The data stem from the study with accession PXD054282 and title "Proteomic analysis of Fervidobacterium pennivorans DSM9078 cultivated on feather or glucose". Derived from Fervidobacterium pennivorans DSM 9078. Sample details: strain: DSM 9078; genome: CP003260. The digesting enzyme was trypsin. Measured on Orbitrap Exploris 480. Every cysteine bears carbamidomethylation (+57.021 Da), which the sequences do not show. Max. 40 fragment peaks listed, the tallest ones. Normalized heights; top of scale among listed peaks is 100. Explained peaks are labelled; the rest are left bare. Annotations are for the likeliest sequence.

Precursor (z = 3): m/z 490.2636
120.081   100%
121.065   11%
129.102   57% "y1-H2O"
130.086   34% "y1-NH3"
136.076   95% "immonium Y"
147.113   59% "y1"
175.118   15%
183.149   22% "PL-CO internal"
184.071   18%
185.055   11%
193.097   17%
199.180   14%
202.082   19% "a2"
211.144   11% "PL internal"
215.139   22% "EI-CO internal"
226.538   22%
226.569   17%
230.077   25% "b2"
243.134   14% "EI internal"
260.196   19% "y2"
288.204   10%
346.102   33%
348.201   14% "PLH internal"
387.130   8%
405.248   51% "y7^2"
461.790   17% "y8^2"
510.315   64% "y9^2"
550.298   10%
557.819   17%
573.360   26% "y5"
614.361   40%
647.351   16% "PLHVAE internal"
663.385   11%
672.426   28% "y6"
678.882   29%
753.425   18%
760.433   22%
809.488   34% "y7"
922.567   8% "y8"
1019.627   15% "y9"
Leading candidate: NDGYPLHVAEIIK - secure, 99%
PTMs: none
Chemical formula: C67H105N17O20
Monoisotopic mass: 1467.7722 Da
Precursor error: -2.2 ppm
Explained intensity: 61%
Backbone bonds with an ion: 8 of 12
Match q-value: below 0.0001
Protein's organism: Fervidobacterium pennivorans
Neutral mass: 1467.769 Da
Cleavage: one end was not made by the enzyme